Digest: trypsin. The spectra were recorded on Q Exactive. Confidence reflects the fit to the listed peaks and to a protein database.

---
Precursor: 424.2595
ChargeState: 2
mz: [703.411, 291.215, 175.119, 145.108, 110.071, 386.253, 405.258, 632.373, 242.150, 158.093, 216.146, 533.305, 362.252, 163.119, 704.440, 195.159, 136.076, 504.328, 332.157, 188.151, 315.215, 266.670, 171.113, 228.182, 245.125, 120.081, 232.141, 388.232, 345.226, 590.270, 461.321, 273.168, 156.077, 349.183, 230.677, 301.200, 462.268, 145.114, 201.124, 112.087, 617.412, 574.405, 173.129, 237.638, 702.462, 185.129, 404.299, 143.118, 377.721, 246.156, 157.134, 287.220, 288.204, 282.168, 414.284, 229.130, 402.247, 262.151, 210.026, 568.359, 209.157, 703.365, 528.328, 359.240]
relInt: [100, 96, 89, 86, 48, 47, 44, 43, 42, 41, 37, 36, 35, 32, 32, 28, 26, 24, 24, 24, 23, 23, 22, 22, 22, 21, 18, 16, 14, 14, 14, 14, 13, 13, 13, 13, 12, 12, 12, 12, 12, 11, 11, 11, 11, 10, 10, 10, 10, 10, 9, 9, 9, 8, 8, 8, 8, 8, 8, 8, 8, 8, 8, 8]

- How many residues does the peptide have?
  Residue count: 7.

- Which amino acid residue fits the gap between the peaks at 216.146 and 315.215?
  The residue mass of valine (V) is 99.068, which matches the gap of 99.069.

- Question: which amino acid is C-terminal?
  The residue is arginine (R).

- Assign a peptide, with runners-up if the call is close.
  (itraq4)-AVALSSR 99%

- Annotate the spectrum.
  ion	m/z
R-NH3 immonium	112.087
whole tag	145.108
y_1-NH3	158.093
y_1	175.119
a_1	188.151
b_1	216.146
y_2-NH3	245.125
y_2	262.151
a_2	287.220
b_2	315.215
y_3-NH3	332.157
y_3	349.183
b_3	386.253
y_4	462.268
y_5	533.305
b_5-H2O	568.359
y_6	632.373